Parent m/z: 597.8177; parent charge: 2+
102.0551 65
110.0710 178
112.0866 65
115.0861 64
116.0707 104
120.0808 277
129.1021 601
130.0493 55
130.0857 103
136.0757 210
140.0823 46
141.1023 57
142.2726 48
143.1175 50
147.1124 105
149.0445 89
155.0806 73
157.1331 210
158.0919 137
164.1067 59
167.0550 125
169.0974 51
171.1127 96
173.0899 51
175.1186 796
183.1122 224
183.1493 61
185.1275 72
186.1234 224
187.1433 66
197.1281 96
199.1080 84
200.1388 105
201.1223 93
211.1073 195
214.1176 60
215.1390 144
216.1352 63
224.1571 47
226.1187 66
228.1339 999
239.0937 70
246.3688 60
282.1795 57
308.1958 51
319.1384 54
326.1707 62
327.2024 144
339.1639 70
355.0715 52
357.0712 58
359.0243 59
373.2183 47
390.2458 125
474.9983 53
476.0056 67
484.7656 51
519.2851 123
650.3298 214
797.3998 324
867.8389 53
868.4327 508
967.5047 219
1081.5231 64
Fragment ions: y1 at 175.1186, y3 at 390.2458, y4 at 519.2851, y5 at 650.3298, y6 at 797.3998, y7 at 868.4327, y8 at 967.5047, b2 at 228.1339, b3 at 327.2024, y1-NH3 at 158.0919, y3-NH3 at 373.2183, b2-NH3 at 211.1073, a2 at 200.1388, internal VA-CO at 143.1175, internal VA at 171.1127, internal NV-CO at 186.1234, internal NV at 214.1176, internal SK at 216.1352, imm. E at 102.0551, imm. R-NH3 at 112.0866, imm. F at 120.0808
Candidate peptides:
* LNVAFMESKR - almost certain, 99%
Elemental formula: C52H87N15O15S
Explained intensity: 54%
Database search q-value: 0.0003
Protein: Supervillin (Svil, Q8K4L3)
Protein positions: 1339-1348
Taxon: Mus musculus
Neutral mass: 1193.621 Da

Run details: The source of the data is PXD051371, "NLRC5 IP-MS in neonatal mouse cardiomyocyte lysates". Derived from Mus musculus. enzyme=trypsin. Instrument = Q Exactive HF; fragmentation = HCD.